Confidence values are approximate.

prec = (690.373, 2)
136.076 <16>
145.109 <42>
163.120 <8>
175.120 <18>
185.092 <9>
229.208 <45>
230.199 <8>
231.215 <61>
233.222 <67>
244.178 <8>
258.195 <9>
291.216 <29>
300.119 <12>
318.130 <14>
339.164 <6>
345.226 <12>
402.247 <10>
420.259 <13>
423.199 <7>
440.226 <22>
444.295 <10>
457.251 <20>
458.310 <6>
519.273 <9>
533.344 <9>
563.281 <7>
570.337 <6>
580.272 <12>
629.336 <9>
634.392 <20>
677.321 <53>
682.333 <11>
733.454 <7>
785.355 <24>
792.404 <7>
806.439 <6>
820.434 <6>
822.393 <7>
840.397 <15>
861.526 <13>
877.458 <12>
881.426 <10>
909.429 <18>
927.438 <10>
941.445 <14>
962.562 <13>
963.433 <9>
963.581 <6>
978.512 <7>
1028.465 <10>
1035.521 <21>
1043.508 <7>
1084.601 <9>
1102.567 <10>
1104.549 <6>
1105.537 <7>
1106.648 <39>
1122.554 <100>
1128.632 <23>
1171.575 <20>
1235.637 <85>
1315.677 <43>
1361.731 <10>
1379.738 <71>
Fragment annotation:
- y(1) +R, 175.12
- y(4) +PAN, 457.25
- y(5) +L, 570.34
- y(7) +SY, 820.43
- y(8) +G, 877.46
- y(9) +T, 978.51
- y(10) +G, 1035.52
- y(11) +S, 1122.55
- b(1) +[+144.1021]-I, 258.20
- b(2) +S, 345.23
- b(3) +G, 402.25
- y(4)-NH3, 440.23
- y(11)-H2O, 1104.55
- y(11)-NH3, 1105.54
- b(6)-H2O, 629.34
- b(7)-H2O, 792.40
- a(1), 230.20
- prec, 1379.74
- Imm-Y, 136.08
- intact tag, 145.11
Likeliest peptide: [+144.1021]-ISGTGSYLPANR
Confidence: very strong, 99%
Elemental formula: C57[13C]3H98N17[15N]O19; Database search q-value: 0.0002; Protein: Beta-ketoacyl-[acyl-carrier-protein] synthase III (fabH, Q5F4X5); Organism: Neisseria gonorrhoeae; Stretches of unproven order: S6-Y7, P9-N11

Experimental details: Sample: Neisseria gonorrhoeae. Sample conditions: material: cells; medium: GC agar; time: 20 h growth; extract: whole-cell lysate, tryptic peptides; itraq channels: reference strain ATCC 49226 (114) and three cephalosporin-resistant clinical isolates (115, 116, 117). Digestion: trypsin. Spectra were acquired on Q Exactive.